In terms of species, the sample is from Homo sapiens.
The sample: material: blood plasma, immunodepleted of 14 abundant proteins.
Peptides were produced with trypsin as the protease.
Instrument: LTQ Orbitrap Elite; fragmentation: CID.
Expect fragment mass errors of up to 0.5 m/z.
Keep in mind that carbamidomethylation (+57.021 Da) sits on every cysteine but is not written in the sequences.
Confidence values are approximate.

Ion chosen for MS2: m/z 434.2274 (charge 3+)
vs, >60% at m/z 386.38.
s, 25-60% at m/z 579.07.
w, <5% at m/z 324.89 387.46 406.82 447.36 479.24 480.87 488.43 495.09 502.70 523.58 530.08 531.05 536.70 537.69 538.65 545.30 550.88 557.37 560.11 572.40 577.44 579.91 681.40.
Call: unknown
Observed mass: 1299.660 Da